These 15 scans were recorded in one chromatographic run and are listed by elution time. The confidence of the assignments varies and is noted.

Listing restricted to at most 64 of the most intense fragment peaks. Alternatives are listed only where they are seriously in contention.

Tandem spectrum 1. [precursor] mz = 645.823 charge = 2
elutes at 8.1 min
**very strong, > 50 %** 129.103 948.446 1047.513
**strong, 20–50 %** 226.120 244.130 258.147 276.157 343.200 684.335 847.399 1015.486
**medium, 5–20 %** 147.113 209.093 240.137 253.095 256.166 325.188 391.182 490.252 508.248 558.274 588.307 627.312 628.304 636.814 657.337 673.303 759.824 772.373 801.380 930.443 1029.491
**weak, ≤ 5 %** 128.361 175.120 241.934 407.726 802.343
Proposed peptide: DKVTYGHVN(+0.98)EK, 99%
Modified residues: deamidation on N9
Cleavages seen: 10 of 10
From protein: NAD(P)-dependent iron-only hydrogenase iron-sulfur protein (SAMN02745219_01252, A0A1M6EMS8)
Residues the ladder does not order: none
Peaks accounted for:
m/z 129.103: y1-H2O
m/z 147.113: y1
m/z 226.120: b2-H2O
m/z 244.130: b2
m/z 258.147: y2-H2O
m/z 276.157: y2
m/z 325.188: b3-H2O
m/z 343.200: b3
m/z 391.182: y3
m/z 490.252: y4
m/z 508.248: b9²⁺
m/z 588.307: y10²⁺
m/z 627.312: y5
m/z 636.814: precursor-H2O²⁺
m/z 684.335: y6
m/z 847.399: y7
m/z 930.443: y8-H2O
m/z 948.446: y8
m/z 1015.486: b9
m/z 1047.513: y9

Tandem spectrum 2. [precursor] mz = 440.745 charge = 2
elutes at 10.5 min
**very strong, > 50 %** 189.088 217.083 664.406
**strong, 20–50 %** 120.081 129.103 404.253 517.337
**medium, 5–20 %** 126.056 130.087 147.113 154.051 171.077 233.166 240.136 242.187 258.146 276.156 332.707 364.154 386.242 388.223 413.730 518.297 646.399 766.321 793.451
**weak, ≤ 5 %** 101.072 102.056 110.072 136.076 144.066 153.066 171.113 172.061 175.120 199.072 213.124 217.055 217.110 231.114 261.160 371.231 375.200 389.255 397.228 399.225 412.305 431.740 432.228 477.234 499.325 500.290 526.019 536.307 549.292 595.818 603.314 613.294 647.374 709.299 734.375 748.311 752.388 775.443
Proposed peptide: SEFLKEK, 99%
Modified residues: none
Cleavages seen: 6 of 6
From protein: Radical SAM core domain-containing protein (SAMN02745219_02211, A0A1M6I5S7)
Peptide ends: one end was not made by the enzyme
Residues the ladder does not order: none
Peaks accounted for:
m/z 102.056: immonium E
m/z 120.081: immonium F
m/z 129.103: y1-H2O
m/z 130.087: y1-NH3
m/z 147.113: y1
m/z 189.088: a2
m/z 199.072: b2-H2O
m/z 217.083: b2
m/z 233.166: int FL-CO
m/z 242.187: int LK
m/z 258.146: y2-H2O
m/z 261.160: int FL
m/z 276.156: y2
m/z 332.707: y5²⁺
m/z 364.154: b3
m/z 371.231: int LKE
m/z 386.242: y3-H2O
m/z 388.223: y6-H2O²⁺
m/z 389.255: int FLK
m/z 397.228: y6²⁺
m/z 404.253: y3
m/z 431.740: precursor-H2O²⁺
m/z 432.228: precursor-NH3²⁺
m/z 477.234: b4
m/z 499.325: y4-H2O
m/z 517.337: y4
m/z 518.297: int EFLK
m/z 646.399: y5-H2O
m/z 647.374: y5-NH3
m/z 664.406: y5
m/z 734.375: b6
m/z 775.443: y6-H2O
m/z 793.451: y6

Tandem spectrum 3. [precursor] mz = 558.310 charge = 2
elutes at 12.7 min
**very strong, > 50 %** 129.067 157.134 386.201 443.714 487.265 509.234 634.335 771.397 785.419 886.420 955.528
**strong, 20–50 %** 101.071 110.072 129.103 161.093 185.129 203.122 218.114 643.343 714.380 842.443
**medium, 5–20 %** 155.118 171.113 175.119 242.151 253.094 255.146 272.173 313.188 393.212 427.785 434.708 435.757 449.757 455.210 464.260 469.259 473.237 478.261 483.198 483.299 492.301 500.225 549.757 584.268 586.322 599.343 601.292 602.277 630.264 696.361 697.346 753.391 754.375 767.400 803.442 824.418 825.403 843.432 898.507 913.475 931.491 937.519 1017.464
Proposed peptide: AIQKGTGELGAA, 99%
Modified residues: none
Cleavages seen: 5 of 11
From protein: Probable transcriptional regulatory protein SAMN02745219_01919 (SAMN02745219_01919, A0A1M6H737)
Peptide ends: one end was not made by the enzyme
Residues the ladder does not order: A1-I2, K4-E8
Peaks accounted for:
m/z 101.071: immonium Q
m/z 157.134: a2
m/z 161.093: y2
m/z 185.129: b2
m/z 218.114: y3
m/z 242.151: int LGA
m/z 313.188: b3
m/z 393.212: b8²⁺
m/z 449.757: b9²⁺
m/z 469.259: b10-H2O²⁺
m/z 478.261: b10²⁺
m/z 767.400: b8-H2O
m/z 785.419: b8
m/z 898.507: b9
m/z 913.475: y10-H2O
m/z 931.491: y10
m/z 937.519: b10-H2O
m/z 955.528: b10

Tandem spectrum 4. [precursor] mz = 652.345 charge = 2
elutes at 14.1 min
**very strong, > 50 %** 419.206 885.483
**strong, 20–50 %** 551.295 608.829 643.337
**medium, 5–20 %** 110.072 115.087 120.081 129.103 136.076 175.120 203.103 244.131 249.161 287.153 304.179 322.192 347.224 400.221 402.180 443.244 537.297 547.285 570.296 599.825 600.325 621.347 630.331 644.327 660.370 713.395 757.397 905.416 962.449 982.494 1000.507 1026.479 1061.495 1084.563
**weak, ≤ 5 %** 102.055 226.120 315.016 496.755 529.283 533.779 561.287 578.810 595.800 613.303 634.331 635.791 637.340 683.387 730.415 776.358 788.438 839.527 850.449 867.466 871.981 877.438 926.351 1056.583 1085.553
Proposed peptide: FRDPQLTSRPS, 99%
Modified residues: none
Cleavages seen: 8 of 10
From protein: Carbon monoxide dehydrogenase (SAMN02745219_00981, A0A1M6DNC7)
Peptide ends: one end was not made by the enzyme
Residues the ladder does not order: T7-R9
Peaks accounted for:
m/z 120.081: immonium F
m/z 203.103: y2
m/z 226.120: int PQ
m/z 287.153: b2-NH3
m/z 304.179: b2
m/z 402.180: b3-NH3
m/z 419.206: b3
m/z 443.244: y8²⁺
m/z 529.283: y5-H2O
m/z 547.285: y5
m/z 551.295: b9²⁺
m/z 570.296: y10-NH3²⁺
m/z 578.810: y10²⁺
m/z 599.825: b10²⁺
m/z 600.325: b10²⁺ isotope
m/z 643.337: precursor-H2O²⁺
m/z 644.327: b5
m/z 660.370: y6
m/z 683.387: int PQLTSR
m/z 757.397: b6
m/z 788.438: y7
m/z 867.466: y8-H2O
m/z 885.483: y8
m/z 982.494: y9-H2O
m/z 1000.507: y9
m/z 1084.563: b9-NH3

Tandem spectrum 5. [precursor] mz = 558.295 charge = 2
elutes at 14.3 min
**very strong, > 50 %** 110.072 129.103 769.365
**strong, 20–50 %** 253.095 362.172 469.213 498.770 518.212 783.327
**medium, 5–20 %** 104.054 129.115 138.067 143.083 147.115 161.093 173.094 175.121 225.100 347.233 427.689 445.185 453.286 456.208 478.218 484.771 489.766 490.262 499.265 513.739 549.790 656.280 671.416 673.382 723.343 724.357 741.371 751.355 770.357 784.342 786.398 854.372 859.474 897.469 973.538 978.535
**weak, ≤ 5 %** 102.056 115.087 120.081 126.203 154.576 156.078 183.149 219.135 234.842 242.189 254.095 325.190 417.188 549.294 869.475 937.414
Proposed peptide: HSGYPGGLKVT, 90%
Modified residues: none
Cleavages seen: 7 of 10
From protein: Large ribosomal subunit protein uL13 (rplM, A0A1M6GB11)
Peptide ends: one end was not made by the enzyme
Residues the ladder does not order: G3-Y4, P5-G7
Peaks accounted for:
m/z 102.056: y1-H2O
m/z 110.072: immonium H
m/z 219.135: y2
m/z 225.100: b2
m/z 325.190: int PGGL
m/z 347.233: y3
m/z 417.188: a4
m/z 445.185: b4
m/z 453.286: int PGGLK
m/z 489.766: y10²⁺
m/z 490.262: b10-NH3²⁺
m/z 498.770: b10²⁺
m/z 549.294: precursor-H2O²⁺
m/z 549.790: precursor-NH3²⁺
m/z 656.280: b7
m/z 671.416: y7
m/z 741.371: a8
m/z 751.355: b8-H2O
m/z 769.365: b8
m/z 897.469: b9
m/z 978.535: y10

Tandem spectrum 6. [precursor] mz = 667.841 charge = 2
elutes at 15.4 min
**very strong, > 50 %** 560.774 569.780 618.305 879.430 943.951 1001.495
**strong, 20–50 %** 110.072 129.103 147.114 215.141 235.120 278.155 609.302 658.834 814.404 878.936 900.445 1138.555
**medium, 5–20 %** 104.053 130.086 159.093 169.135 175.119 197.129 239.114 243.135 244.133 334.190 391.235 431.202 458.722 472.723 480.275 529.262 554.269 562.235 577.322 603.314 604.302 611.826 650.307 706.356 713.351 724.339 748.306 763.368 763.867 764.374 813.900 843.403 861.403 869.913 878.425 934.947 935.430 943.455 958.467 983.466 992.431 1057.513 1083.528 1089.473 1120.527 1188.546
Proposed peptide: VPHTGHEWLMK, 99%
Modified residues: none
Cleavages seen: 10 of 10
Peptide ends: one end was not made by the enzyme
Residues the ladder does not order: none
Peaks accounted for:
m/z 104.053: immonium M
m/z 110.072: immonium H
m/z 129.103: y1-H2O
m/z 130.086: y1-NH3
m/z 147.114: y1
m/z 159.093: immonium W
m/z 169.135: a2
m/z 197.129: b2
m/z 235.120: int PH
m/z 239.114: int HT
m/z 278.155: y2
m/z 334.190: b3
m/z 391.235: y3
m/z 472.723: b8²⁺
m/z 529.262: b9²⁺
m/z 560.774: y9-H2O²⁺
m/z 569.780: y9²⁺
m/z 577.322: y4
m/z 609.302: y10-H2O²⁺
m/z 618.305: y10²⁺
m/z 658.834: precursor-H2O²⁺
m/z 706.356: y5
m/z 843.403: y6
m/z 900.445: y7
m/z 983.466: y8-H2O
m/z 1001.495: y8
m/z 1057.513: b9
m/z 1120.527: y9-H2O
m/z 1138.555: y9
m/z 1188.546: b10

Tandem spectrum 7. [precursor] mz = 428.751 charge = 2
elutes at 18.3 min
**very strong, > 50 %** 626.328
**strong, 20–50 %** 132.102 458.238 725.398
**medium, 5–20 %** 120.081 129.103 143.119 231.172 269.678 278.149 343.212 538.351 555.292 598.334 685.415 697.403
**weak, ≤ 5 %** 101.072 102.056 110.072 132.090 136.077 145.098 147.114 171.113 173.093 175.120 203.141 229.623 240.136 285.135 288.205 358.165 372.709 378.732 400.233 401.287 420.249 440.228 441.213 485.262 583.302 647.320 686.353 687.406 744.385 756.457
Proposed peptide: RSVDPAVL, 98%
Modified residues: none
Cleavages seen: 5 of 7
Peptide ends: one end was not made by the enzyme
Residues the ladder does not order: R1-V3
Peaks accounted for:
m/z 132.102: y1
m/z 143.119: int AV-CO
m/z 171.113: int AV
m/z 229.623: b4²⁺
m/z 231.172: y2
m/z 278.149: b5²⁺
m/z 343.212: b3
m/z 440.228: b4-H2O
m/z 441.213: b4-NH3
m/z 458.238: b4
m/z 555.292: b5
m/z 598.334: a6
m/z 626.328: b6
m/z 697.403: a7
m/z 725.398: b7

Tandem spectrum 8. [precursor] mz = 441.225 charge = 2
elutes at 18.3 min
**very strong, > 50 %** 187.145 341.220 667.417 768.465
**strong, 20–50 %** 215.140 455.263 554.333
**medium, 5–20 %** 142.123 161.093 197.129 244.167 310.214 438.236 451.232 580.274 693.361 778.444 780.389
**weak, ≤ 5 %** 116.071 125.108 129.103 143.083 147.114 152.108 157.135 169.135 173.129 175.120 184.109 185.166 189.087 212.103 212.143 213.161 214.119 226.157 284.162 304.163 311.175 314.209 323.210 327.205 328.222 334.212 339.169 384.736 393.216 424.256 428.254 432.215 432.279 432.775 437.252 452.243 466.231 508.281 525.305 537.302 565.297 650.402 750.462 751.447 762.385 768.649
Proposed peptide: TSLEFER, 90%
Modified residues: none
Cleavages seen: 6 of 6
Peptide ends: one end was not made by the enzyme
Residues the ladder does not order: none
Peaks accounted for:
m/z 161.093: a2
m/z 175.120: y1
m/z 189.087: b2
m/z 284.162: b3-H2O
m/z 304.163: y2
m/z 432.215: precursor-H2O²⁺
m/z 451.232: y3
m/z 580.274: y4
m/z 693.361: y5
m/z 762.385: y6-H2O
m/z 780.389: y6

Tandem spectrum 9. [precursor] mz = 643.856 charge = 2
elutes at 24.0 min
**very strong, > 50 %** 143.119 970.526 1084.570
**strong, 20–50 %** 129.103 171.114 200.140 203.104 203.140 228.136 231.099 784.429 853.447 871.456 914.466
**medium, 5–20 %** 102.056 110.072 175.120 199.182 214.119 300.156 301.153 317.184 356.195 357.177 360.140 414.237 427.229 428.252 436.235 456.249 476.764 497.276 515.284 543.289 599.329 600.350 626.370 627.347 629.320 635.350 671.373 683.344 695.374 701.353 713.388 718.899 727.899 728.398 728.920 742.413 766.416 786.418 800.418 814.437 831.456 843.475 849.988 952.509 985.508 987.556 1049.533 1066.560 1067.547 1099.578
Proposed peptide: GLEGVKEASVNLA, 99%
Modified residues: none
Cleavages seen: 10 of 12
From protein: NAD(P)-dependent iron-only hydrogenase catalytic subunit (SAMN02745219_01250, A0A1M6EME0)
Peptide ends: one end was not made by the enzyme
Residues the ladder does not order: G1-L2, K6-E7
Peaks accounted for:
m/z 102.056: immonium E
m/z 143.119: a2
m/z 171.114: b2
m/z 200.140: int NL-CO
m/z 203.140: y2
m/z 214.119: int VN
m/z 228.136: int NL
m/z 300.156: b3
m/z 301.153: int SVN
m/z 317.184: y3
m/z 357.177: b4
m/z 414.237: int EGVK
m/z 427.229: b9-H2O²⁺
m/z 428.252: a5
m/z 436.235: b9²⁺
m/z 456.249: b5
m/z 476.764: b10-H2O²⁺
m/z 599.329: b12²⁺
m/z 635.350: precursor-NH3²⁺
m/z 695.374: b7-H2O
m/z 713.388: b7
m/z 766.416: b8-H2O
m/z 784.429: b8
m/z 814.437: y8-NH3
m/z 831.456: y8
m/z 853.447: b9-H2O
m/z 871.456: b9
m/z 952.509: b10-H2O
m/z 970.526: b10
m/z 987.556: y10
m/z 1066.560: b11-H2O
m/z 1067.547: b11-NH3
m/z 1084.570: b11
m/z 1099.578: y11-NH3

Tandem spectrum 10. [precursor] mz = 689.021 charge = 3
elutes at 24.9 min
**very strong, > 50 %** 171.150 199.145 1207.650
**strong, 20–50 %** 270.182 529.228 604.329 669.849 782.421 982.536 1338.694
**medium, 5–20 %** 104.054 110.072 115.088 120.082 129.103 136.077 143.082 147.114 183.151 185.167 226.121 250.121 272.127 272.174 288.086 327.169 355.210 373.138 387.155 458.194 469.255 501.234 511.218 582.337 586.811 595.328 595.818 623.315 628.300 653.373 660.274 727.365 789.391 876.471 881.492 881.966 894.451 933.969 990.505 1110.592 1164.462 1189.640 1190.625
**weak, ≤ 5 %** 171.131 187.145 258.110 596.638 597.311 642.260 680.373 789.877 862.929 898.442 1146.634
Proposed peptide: VVAADDGVMPQTVEAINHAK, 99%
Modified residues: none
Cleavages seen: 15 of 19
From protein: Translation initiation factor IF-2 (infB, A0A1M6B4N7)
Peptide ends: one end was not made by the enzyme
Residues the ladder does not order: D5-G7, H18-A19
Peaks accounted for:
m/z 104.054: immonium M
m/z 110.072: immonium H
m/z 115.088: int AA-CO
m/z 129.103: y1-H2O
m/z 143.082: int AA
m/z 147.114: y1
m/z 171.150: a2
m/z 199.145: b2
m/z 226.121: int PQ
m/z 258.110: int AAD
m/z 270.182: b3
m/z 272.127: int DGV
m/z 288.086: int DDG
m/z 327.169: int PQT
m/z 355.210: y3
m/z 373.138: int AADD
m/z 387.155: int DDGV
m/z 469.255: y4
m/z 582.337: y5
m/z 595.328: y11-H2O²⁺
m/z 595.818: y11-NH3²⁺
m/z 604.329: y11²⁺
m/z 628.300: b7
m/z 653.373: y6
m/z 669.849: y12²⁺
m/z 727.365: b8
m/z 782.421: y7
m/z 862.929: y16²⁺
m/z 881.492: y8
m/z 898.442: y17²⁺
m/z 933.969: y18²⁺
m/z 982.536: y9
m/z 1110.592: y10
m/z 1189.640: y11-H2O
m/z 1190.625: y11-NH3
m/z 1207.650: y11
m/z 1338.694: y12

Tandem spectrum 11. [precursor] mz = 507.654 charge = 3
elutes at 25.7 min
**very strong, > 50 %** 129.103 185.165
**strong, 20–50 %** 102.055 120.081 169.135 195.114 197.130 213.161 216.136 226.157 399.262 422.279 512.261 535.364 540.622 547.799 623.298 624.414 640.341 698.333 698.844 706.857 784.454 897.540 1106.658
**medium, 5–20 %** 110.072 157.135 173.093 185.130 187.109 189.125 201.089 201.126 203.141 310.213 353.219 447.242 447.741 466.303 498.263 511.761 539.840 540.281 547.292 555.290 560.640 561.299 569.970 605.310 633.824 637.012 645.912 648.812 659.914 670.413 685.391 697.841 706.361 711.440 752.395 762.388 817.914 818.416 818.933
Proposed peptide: VLSKIENLPKPVIA, 99%
Modified residues: none
Cleavages seen: 7 of 13
From protein: short-chain-enoyl-CoA hydratase (SAMN02745219_02857, A0A1M6KEN0)
Peptide ends: one end was not made by the enzyme
Residues the ladder does not order: S3-E6, P9-K10, P11-V12, I13-A14
Peaks accounted for:
m/z 102.055: immonium E
m/z 185.130: y2-H2O
m/z 185.165: a2
m/z 203.141: y2
m/z 213.161: b2
m/z 399.262: y4
m/z 624.414: y6
m/z 659.914: b12²⁺
m/z 670.413: b6
m/z 711.440: y13²⁺
m/z 784.454: b7
m/z 897.540: b8

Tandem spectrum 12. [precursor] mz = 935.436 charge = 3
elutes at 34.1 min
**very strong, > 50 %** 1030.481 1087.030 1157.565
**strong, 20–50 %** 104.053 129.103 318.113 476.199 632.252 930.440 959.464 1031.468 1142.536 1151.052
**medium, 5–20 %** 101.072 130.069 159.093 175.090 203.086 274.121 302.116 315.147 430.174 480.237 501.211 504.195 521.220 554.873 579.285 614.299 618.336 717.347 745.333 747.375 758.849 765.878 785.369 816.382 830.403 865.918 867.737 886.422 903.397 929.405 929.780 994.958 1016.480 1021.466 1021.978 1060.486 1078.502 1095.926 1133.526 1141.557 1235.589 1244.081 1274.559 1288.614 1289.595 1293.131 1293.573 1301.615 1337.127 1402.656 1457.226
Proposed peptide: MADWQIAEEAEKNMPTP(+15.99)GEWRE(+14.02)R, 65%; alternatively MADWQIAEEAEKNMPTPGEW(+15.99)RE(+14.02)R, 25%
The site of the modification is ambiguous.
From protein: Formate--tetrahydrofolate ligase (fhs, A0A1M6DXT7)
Peaks accounted for (best match):
m/z 101.072: immonium Q
m/z 104.053: immonium M
m/z 159.093: immonium W
m/z 175.090: a2
m/z 203.086: b2
m/z 274.121: int DW-CO
m/z 302.116: int DW
m/z 315.147: int WQ
m/z 318.113: b3
m/z 430.174: int DWQ
m/z 476.199: a4
m/z 480.237: y7²⁺
m/z 501.211: int ADWQ
m/z 504.195: b4
m/z 579.285: y9²⁺
m/z 632.252: b5
m/z 745.333: b6
m/z 758.849: b13²⁺
m/z 765.878: y12²⁺
m/z 816.382: b7
m/z 830.403: y13²⁺
m/z 865.918: y14²⁺
m/z 930.440: y15²⁺
m/z 959.464: y7
m/z 994.958: y16²⁺
m/z 1021.466: y17-H2O²⁺
m/z 1021.978: y17-NH3²⁺
m/z 1030.481: y17²⁺
m/z 1078.502: y18-NH3²⁺
m/z 1087.030: y18²⁺
m/z 1142.536: y19-NH3²⁺
m/z 1151.052: y19²⁺
m/z 1157.565: y9
m/z 1235.589: y20-NH3²⁺
m/z 1244.081: b21²⁺
m/z 1274.559: b11
m/z 1288.614: y10
m/z 1301.615: y21²⁺
m/z 1337.127: y22²⁺
m/z 1402.656: b12

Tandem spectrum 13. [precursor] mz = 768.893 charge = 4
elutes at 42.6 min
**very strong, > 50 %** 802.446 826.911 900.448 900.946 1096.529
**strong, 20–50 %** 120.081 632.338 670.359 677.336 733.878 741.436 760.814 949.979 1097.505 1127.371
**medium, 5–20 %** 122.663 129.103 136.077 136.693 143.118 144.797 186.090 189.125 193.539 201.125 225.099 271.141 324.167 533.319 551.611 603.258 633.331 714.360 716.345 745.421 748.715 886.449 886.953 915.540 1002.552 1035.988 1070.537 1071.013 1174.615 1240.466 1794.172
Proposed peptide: SHVYQRPEVQEIADFVGDSLGLSQQAAK, 90%
Modified residues: none
Cleavages seen: 12 of 27
From protein: Quinolinate synthase (nadA, A0A1M6DZT5)
Peptide ends: one end was not made by the enzyme
Residues the ladder does not order: S1-H2, Y4-E11, A13-D14, G17-D18, S23-K28
Peaks accounted for:
m/z 120.081: immonium F
m/z 129.103: y1-H2O
m/z 136.077: immonium Y
m/z 201.125: y2-NH3
m/z 225.099: b2
m/z 271.141: int QAA
m/z 324.167: b3
m/z 551.611: b14³⁺
m/z 632.338: y6
m/z 677.336: b11²⁺
m/z 733.878: b12²⁺
m/z 745.421: y7
m/z 802.446: y8
m/z 826.911: b14²⁺
m/z 900.448: b15²⁺
m/z 900.946: b15²⁺ isotope
m/z 915.540: y9
m/z 949.979: b16²⁺
m/z 1002.552: y10
m/z 1035.988: b18²⁺
m/z 1071.013: b19-NH3²⁺
m/z 1174.615: y12

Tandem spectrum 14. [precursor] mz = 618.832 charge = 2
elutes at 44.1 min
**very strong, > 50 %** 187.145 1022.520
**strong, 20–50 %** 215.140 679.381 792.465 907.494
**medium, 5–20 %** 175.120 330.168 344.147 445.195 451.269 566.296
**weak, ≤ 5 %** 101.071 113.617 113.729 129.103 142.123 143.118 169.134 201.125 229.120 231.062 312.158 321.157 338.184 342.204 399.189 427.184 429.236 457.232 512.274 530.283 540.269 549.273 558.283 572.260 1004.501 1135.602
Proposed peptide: TLDEVIDIYR, 65%; alternatively TLEDVIDIYR, 5%; alternatively other, 30%
These differ by one swap of neighbours.
Peaks accounted for (best match):
m/z 175.120: y1
m/z 187.145: a2
m/z 201.125: int LD-CO
m/z 215.140: b2
m/z 229.120: int LD
m/z 312.158: b3-H2O
m/z 321.157: y2-NH3
m/z 330.168: b3
m/z 338.184: y2
m/z 342.204: int EVI
m/z 344.147: int DEV
m/z 451.269: y3
m/z 457.232: int LDEV
m/z 530.283: a5
m/z 540.269: b5-H2O
m/z 549.273: y4-NH3
m/z 558.283: b5
m/z 566.296: y4
m/z 679.381: y5
m/z 907.494: y7
m/z 1004.501: y8-H2O
m/z 1022.520: y8
m/z 1135.602: y9

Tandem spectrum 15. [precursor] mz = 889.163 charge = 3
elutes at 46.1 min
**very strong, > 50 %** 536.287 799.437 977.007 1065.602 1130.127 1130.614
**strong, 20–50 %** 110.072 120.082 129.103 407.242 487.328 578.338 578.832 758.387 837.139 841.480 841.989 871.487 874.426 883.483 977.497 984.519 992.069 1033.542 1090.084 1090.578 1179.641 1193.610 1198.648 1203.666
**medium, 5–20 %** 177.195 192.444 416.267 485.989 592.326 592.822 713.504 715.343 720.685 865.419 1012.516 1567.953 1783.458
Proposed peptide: GVLHEFSTIPGVREDVTDIILNLK, 90%
Modified residues: none
Cleavages seen: 10 of 23
Peptide ends: one end was not made by the enzyme
Residues the ladder does not order: G1-V2, S7-I9, P10-D18, L21-N22, L23-K24
Peaks accounted for:
m/z 110.072: immonium H
m/z 120.082: immonium F
m/z 129.103: a2
m/z 407.242: b4
m/z 487.328: y4
m/z 536.287: b5
m/z 713.504: y6
m/z 799.437: y21³⁺
m/z 837.139: y22³⁺
m/z 841.480: y15²⁺
m/z 841.989: y15²⁺ isotope
m/z 883.483: precursor-NH3³⁺
m/z 977.007: b18²⁺
m/z 984.519: b9
m/z 992.069: y18²⁺
m/z 1033.542: b19²⁺
m/z 1065.602: y19²⁺
m/z 1090.084: b20²⁺
m/z 1090.578: b20²⁺ isotope
m/z 1130.127: y20²⁺
m/z 1198.648: y21²⁺
m/z 1203.666: b22²⁺

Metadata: organism=Desulfofundulus sp. TPOSR. The sample: strain: TPOSR (DSM 110707); genome: GCF_011393055.1; material: cells; treatment: methanol (20 mM) as electron donor; time: mid-exponential phase. Protease used: trypsin. Instrument: Orbitrap Exploris 480 (fragmentation by HCD).